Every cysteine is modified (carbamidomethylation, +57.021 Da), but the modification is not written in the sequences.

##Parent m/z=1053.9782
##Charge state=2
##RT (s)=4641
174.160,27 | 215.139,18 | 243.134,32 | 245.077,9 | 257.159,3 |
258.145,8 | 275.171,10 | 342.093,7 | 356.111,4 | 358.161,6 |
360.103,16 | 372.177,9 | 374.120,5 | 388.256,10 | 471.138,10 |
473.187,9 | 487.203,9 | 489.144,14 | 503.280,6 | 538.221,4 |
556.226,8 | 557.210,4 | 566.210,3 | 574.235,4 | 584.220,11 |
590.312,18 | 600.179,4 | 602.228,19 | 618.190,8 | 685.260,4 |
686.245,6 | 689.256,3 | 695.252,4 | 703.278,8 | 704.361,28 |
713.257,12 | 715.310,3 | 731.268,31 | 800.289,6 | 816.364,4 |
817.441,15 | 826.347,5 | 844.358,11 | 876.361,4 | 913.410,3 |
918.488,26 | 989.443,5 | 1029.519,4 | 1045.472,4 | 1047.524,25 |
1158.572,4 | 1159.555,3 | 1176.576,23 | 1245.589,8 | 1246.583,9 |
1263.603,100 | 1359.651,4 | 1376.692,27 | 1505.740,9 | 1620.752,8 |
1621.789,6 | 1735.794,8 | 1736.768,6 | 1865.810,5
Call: LEEDDEISEETLNSDIQK, 99%
PTMs: none | Chemical formula: C86H139N21O40 | Precursor mass error: -3.3 ppm | Intensity explained: 83% | Backbone bonds with an ion: 15 of 17 | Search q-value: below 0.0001 | Neutral mass: 2105.942 Da | Residues the ladder does not order: L1-E2, Q17-K18
Peak identities: 275.171 y2 | 388.256 y3 | 503.280 y4 | 590.312 y5 | 704.361 y6 | 817.441 y7 | 918.488 y8 | 1047.524 y9 | 1176.576 y10 | 1263.603 y11 | 1376.692 y12 | 1505.740 y13 | 1620.752 y14 | 1735.794 y15 | 243.134 b2 | 372.177 b3 | 487.203 b4 | 602.228 b5 | 731.268 b6 | 844.358 b7 | 257.159 y2-H2O | 258.145 y2-NH3 | 1029.519 y9-H2O | 1158.572 y10-H2O | 1159.555 y10-NH3 | 1245.589 y11-H2O | 1246.583 y11-NH3 | 1359.651 y12-NH3 | 584.220 b5-H2O | 713.257 b6-H2O | 826.347 b7-H2O | 215.139 a2 | 574.235 a5 | 703.278 a6 | 816.364 a7 | 1045.472 p-NH3^2 | 245.077 internal ED | 342.093 internal EDD-H2O | 356.111 internal EED-H2O | 358.161 internal DEI | 360.103 internal EDD | 374.120 internal EED | 473.187 internal DDEI | 489.144 internal EEDD

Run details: This sample is of Cricetulus griseus origin. Sample conditions: strain: CHO-K1 (monoclonal antibody producing); material: cells; medium: SFM-II; treatment: temperature shift to 31 °C. The digesting enzyme was trypsin. Spectra were recorded on Orbitrap Eclipse using HCD fragmentation.